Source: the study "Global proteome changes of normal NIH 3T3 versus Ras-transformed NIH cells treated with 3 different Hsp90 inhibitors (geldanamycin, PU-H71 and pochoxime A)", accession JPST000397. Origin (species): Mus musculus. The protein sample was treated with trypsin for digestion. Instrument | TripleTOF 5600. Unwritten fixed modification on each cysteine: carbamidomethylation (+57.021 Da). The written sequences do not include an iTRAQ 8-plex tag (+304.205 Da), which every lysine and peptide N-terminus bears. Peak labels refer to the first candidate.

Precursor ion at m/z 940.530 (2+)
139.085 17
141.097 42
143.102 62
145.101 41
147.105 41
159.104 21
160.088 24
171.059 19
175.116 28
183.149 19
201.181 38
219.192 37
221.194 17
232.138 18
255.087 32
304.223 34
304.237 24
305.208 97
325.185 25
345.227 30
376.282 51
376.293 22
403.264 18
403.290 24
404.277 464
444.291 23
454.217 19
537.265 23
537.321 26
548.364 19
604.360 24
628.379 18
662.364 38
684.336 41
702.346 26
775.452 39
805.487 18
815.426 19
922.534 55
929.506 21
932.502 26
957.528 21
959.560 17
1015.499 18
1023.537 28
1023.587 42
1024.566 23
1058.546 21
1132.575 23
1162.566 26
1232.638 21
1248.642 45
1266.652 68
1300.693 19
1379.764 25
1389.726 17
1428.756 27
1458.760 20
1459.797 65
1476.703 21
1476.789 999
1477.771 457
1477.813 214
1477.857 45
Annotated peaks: 175.116 y1+; 232.138 y2+; 345.227 y3+; 444.291 y4+; 662.364 y6+; 775.452 y7+; 922.534 y8+; 1266.652 y11+; 1476.789 y13+; 404.277 b1+; 1248.642 y11-H2O+; 1458.760 y13-H2O+; 376.282 a1+; 325.185 int. PIN; 702.346 int. PINETF
Peptide: VPINETFISMVIGR
ID confidence: 99%
Modified residues: only the fixed ones
Elemental formula: C78[13C]7H142N21[15N]O23S
Backbone bonds with an ion: 9 of 13
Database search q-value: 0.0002
From protein: WASH complex subunit 5 (Washc5, Q8C2E7)
Residues: 215-228
Protein's organism: Mus musculus
Precursor neutral mass: 1879.045 Da
Order not fixed by the main ion series: P2-I3, N4-T6, S9-M10